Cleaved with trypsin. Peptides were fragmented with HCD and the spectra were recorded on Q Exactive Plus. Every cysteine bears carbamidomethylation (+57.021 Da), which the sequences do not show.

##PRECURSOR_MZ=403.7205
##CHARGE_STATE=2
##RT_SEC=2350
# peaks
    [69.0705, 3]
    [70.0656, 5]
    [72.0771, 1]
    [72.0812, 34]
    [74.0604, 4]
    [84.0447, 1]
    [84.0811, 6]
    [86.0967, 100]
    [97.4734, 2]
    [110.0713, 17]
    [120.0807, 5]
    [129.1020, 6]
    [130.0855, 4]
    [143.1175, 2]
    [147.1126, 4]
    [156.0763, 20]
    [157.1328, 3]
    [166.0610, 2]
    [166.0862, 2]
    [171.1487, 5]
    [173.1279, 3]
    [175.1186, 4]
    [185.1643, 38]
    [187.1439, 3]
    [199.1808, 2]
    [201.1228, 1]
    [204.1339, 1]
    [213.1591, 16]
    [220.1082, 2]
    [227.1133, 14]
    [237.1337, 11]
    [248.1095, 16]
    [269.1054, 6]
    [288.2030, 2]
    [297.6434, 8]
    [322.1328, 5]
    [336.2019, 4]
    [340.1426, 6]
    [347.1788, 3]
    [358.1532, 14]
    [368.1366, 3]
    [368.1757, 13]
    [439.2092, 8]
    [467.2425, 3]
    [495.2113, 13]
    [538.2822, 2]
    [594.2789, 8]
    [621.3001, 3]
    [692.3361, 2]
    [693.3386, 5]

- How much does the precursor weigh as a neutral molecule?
  First m/z − 1.00728, then × 2: 805.426 Da.

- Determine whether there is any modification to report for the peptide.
  Negative.

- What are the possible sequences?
  1. IVVHMAH 0.99

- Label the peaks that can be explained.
  86.0967 immonium L/I, 185.1643 a2, 72.0812 immonium V, 156.0763 y1, 110.0713 immonium H, 248.1095 y4(2+), 213.1591 b2, 358.1532 y3, 227.1133 y2, 495.2113 y4, 368.1757 internal-VHM, 237.1337 internal-VH, 594.2789 y5, 439.2092 internal-VHMA, 297.6434 y5(2+), 269.1054 internal-HM, 340.1426 y3-H2O, 336.2019 internal-VVH, 347.1788 y6(2+), 467.2425 internal-VVHM

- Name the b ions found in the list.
  b2.